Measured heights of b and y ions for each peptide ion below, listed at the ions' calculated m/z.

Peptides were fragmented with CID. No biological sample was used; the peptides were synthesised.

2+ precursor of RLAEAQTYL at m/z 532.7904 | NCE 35
270.192; 1 b2 / 271.158; 1 b5^2+ / 295.165; 29 y2 / 335.188; 1 b6^2+ /
341.230; 3 b3 / 385.711; 10 b7^2+ / 396.213; 13 y3 / 467.243; 100 b8^2+ /
470.272; 8 b4 / 524.271; 72 y4 / 541.309; 7 b5 / 595.309; 4 y5 /
669.368; 29 b6 / 724.351; 1 y6 / 770.416; 52 b7 / 795.388; 1 y7 /
908.472; 1 y8 / 933.479; 25 b8

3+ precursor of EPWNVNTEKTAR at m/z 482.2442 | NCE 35
174.106; 1 y3^2+ / 175.119; 1 y1 / 227.103; 1 b2 / 238.153; 2 y4^2+ /
246.156; 1 y2 / 302.674; 2 y5^2+ / 347.204; 2 y3 / 353.198; 15 y6^2+ /
410.220; 100 y7^2+ / 413.182; 1 b3 / 459.754; 43 y8^2+ / 475.299; 1 y4 /
516.775; 41 y9^2+ / 527.225; 1 b4 / 604.341; 1 y5 / 609.815; 32 y10^2+ /
626.293; 1 b5 / 635.807; 1 b11^2+ / 705.389; 1 y6 / 740.336; 1 b6 /
819.432; 1 y7 / 918.500; 1 y8 / 970.427; 1 b8

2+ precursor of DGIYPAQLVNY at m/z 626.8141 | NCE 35
182.081; 2 y1 / 286.140; 25 b3 / 296.124; 40 y2 / 395.193; 11 y3 /
449.203; 45 b4 / 508.277; 30 y4 / 546.256; 4 b5 / 617.293; 65 b6 /
636.335; 5 y5 / 707.372; 4 y6 / 745.352; 43 b7 / 804.425; 100 y7 /
858.436; 18 b8 / 957.504; 91 b9 / 967.488; 19 y8 / 1071.547; 18 b10 /
1080.572; 1 y9